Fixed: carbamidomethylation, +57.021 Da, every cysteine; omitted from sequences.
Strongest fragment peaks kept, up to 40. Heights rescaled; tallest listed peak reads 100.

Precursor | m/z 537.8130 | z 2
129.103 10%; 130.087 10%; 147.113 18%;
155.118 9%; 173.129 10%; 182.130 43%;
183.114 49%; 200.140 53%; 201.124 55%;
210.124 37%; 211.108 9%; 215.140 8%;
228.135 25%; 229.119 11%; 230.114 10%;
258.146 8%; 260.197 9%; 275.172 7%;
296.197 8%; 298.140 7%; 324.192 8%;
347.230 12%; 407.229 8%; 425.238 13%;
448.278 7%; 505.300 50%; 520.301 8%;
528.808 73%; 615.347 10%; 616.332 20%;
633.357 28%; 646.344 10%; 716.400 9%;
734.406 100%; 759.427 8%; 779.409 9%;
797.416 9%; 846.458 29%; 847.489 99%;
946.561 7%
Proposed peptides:
1. QVITQGTSLK | confident, 99%
PTMs: none | Molecular formula: C46H83N13O16 | Bond coverage: 9 of 9 | Protein match: D-3-phosphoglycerate dehydrogenase (PHGDH, O43175) | Location: 355-364
Ion assignments: {"y7": 734.406, "y8": 847.489, "prec-H2O^2+": 528.808, "internal SL": 201.124, "a2": 200.140, "y5": 505.300, "internal SL-H2O": 183.114, "b2-H2O": 210.124, "y6": 633.357, "b2": 228.135, "y6-NH3": 616.332, "y1": 147.113, "b4-NH3": 425.238, "y3": 347.230, "y1-H2O": 129.103, "internal SL-CO": 173.129, "y1-NH3": 130.087, "internal TQ": 230.114, "y6-H2O": 615.347, "b2-NH3": 211.108, "y2": 260.197, "y7-H2O": 716.400, "b8-H2O": 797.416, "internal IT": 215.140, "b3-NH3": 324.192, "y4": 448.278, "y9": 946.561}

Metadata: Sample from Homo sapiens. Fragmentation used: HCD.